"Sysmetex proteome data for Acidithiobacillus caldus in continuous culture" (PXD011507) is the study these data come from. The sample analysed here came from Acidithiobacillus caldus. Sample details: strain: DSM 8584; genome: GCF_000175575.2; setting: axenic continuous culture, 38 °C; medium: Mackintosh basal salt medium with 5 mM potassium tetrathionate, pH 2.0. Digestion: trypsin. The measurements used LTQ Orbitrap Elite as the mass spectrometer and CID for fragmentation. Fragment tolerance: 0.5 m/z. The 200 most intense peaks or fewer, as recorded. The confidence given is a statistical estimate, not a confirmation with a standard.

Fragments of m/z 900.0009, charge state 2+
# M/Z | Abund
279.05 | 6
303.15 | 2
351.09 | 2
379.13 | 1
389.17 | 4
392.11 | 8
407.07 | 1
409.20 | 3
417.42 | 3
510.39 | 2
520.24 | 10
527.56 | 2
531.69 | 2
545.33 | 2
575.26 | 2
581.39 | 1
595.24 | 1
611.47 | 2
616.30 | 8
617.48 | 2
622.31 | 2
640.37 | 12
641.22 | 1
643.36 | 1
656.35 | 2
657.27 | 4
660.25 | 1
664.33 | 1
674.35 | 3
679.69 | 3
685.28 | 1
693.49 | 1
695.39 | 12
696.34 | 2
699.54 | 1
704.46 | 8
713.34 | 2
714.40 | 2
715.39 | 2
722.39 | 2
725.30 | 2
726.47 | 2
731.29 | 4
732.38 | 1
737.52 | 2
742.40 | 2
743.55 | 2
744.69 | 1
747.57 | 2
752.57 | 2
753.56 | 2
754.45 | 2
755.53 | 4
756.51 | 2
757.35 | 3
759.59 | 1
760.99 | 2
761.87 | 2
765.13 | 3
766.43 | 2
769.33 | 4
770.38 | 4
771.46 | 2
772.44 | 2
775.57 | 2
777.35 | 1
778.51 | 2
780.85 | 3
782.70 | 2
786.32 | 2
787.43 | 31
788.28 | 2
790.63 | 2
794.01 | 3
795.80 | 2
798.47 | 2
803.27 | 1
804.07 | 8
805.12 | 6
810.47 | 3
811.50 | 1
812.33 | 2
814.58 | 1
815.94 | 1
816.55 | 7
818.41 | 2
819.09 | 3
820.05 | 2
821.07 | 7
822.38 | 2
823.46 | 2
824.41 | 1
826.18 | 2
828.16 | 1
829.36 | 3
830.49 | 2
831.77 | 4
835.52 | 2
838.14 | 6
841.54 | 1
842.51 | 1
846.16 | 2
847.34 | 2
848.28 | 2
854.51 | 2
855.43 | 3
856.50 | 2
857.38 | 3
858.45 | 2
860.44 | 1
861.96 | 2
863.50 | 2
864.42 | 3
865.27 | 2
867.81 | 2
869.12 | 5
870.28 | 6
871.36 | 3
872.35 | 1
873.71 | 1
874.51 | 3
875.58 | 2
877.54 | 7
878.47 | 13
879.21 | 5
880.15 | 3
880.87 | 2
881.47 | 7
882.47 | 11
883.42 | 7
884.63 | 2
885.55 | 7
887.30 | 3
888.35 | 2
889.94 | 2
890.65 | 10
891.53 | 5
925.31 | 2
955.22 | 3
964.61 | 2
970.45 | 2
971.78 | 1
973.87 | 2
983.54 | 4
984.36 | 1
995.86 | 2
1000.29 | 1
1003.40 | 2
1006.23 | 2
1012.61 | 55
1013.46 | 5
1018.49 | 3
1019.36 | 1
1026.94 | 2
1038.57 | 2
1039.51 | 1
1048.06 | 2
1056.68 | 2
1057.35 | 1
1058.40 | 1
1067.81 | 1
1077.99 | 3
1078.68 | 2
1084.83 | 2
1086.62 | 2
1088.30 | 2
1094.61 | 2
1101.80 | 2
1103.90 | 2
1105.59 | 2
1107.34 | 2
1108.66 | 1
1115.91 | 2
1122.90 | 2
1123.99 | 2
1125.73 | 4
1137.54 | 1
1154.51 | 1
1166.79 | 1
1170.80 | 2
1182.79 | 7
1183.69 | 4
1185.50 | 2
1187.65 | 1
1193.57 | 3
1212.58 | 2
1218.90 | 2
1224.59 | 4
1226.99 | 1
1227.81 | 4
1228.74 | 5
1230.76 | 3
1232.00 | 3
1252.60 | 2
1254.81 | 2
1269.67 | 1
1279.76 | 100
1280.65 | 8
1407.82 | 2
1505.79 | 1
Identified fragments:
  616.30 y5+
  715.39 y6+ +V
  816.55 y7+ +T
  1012.61 y9+ +PV
  1125.73 y10+ +L
  1182.79 y11+ +G
  1279.76 y12+ +P
  640.37 y12++
  1407.82 y13+ +Q
  279.05 b2+ +MF
  392.11 b3+ +I
  520.24 b4+ +Q
  674.35 b6+ +PG
  787.43 b7+ +L
  983.54 b9+ +PV
  1183.69 b11+ +TV
  1254.81 b12+ +A
  695.39 y13-H2O++
  657.27 b6-NH3+
  769.33 b7-H2O+
  770.38 b7-NH3+
  890.65 p-H2O++
  617.48 y5+ iso1
  771.46 b7-NH3+ iso1
  788.28 b7+ iso1
  984.36 b9+ iso1
  1013.46 y9+ iso1
  1280.65 y12+ iso1
Candidate sequences:
- MFIQPGLPVTVAQLER	firm, 99%
PTMs: none; Formula: C82H135N21O22S; Theoretical neutral mass: 1797.9811 Da; Precursor error: +3.4 ppm; Explained intensity: 43%; Cleavages seen: 10 of 15; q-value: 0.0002; Neutral mass: 1797.987 Da; Order not shown by the fragments: M1-F2, P8-V9, Q13-R16